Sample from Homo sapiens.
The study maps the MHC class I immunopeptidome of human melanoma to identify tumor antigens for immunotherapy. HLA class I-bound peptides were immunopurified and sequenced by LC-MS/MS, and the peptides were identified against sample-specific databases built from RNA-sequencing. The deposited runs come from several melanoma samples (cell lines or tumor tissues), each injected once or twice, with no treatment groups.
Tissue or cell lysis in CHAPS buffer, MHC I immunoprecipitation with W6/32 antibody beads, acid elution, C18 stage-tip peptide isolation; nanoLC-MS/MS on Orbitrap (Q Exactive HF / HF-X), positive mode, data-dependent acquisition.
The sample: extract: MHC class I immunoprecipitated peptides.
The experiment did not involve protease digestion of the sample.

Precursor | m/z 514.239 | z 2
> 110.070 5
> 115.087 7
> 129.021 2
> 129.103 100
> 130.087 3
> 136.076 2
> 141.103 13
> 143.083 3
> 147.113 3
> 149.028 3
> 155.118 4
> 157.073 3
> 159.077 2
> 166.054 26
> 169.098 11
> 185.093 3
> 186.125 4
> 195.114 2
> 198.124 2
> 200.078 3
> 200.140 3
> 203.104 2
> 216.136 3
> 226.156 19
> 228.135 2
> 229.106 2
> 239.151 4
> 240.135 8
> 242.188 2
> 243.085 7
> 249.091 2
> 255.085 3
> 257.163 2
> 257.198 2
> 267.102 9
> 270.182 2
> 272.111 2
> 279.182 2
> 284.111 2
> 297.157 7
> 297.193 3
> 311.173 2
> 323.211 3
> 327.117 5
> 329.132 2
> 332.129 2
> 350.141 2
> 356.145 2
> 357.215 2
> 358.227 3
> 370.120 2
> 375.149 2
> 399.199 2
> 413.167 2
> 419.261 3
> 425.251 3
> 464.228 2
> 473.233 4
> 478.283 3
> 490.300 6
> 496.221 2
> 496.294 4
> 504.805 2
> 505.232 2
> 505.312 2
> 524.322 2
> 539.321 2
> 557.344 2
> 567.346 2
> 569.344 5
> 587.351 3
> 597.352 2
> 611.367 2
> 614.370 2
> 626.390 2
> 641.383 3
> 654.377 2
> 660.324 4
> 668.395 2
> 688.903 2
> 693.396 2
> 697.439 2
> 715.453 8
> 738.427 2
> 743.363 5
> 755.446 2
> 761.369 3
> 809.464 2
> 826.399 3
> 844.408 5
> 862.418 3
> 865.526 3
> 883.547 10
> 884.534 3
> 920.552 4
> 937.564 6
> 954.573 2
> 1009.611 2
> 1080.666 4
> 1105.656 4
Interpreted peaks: 166.054 (y1) | 267.102 (y2) | 743.363 (b7-H2O) | 844.408 (b8-H2O) | 660.324 (b6) | 862.418 (b8) | 761.369 (b7) | 357.215 (b3) | 350.141 (y3-H2O) | 249.091 (y2-H2O) | 203.104 (y2-CH4SO) | 505.232 (prec-H2O++) | 242.188 (b2)
Interpretation: KLDSSETTM[Oxidation] - very likely
Molecular formula: C40H70N10O19S | Calculated mass: 1026.4539 Da | Bond coverage: 5 of 8 | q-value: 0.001 | Source protein: SUMO-activating enzyme subunit 1 (SAE1, Q9UBE0) | Location: 198-206 | Taxon: Homo sapiens | Precursor neutral mass: 1026.463 Da | Stretches of unproven order: K1-L2, S4-E6